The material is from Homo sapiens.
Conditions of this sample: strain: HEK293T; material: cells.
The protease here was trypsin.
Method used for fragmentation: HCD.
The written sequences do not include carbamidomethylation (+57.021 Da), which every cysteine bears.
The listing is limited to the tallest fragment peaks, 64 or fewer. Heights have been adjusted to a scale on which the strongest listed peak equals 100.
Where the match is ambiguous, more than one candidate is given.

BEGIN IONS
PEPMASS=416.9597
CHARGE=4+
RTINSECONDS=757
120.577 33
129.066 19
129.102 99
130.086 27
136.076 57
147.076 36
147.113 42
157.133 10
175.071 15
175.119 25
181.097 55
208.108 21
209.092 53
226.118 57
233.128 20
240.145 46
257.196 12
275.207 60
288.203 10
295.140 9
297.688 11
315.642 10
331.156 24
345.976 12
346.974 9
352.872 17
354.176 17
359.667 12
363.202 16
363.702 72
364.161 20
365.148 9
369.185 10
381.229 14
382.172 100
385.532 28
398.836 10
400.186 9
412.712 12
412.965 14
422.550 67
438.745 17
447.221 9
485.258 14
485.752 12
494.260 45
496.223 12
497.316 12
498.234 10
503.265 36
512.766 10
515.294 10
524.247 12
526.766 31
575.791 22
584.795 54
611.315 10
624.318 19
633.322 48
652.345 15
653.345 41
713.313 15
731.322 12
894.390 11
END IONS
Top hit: QPSSPYEDKDKDKK (prob. 98%)
Modified residues: none; Formula: C71H113N19O27; Calculated mass: 1663.8053 Da; Precursor mass error: +2.6 ppm; Explained intensity: 55%; Backbone bonds with an ion: 8 of 13; Protein match: Serine/arginine repetitive matrix protein 2 (SRRM2, Q9UQ35); Measured neutral mass: 1663.810 Da; Order not fixed by the main ion series: Q1-P2, K9-D12
What each peak is:
129.10 → y1-H2O
130.09 → y1-NH3
136.08 → immonium Y
147.08 → int(SS-CO)
147.11 → y1
175.07 → int(SS)
208.11 → b2-H2O
209.09 → b2-NH3
226.12 → b2
257.20 → y2-H2O
275.21 → y2
295.14 → b3-H2O
381.23 → y6 2+
382.17 → b4-H2O
400.19 → b4
422.55 → y10 3+
438.75 → y7 2+
494.26 → y8-H2O 2+
503.27 → y8 2+
575.79 → y9-H2O 2+
584.80 → y9 2+
624.32 → y10-H2O 2+
633.32 → y10 2+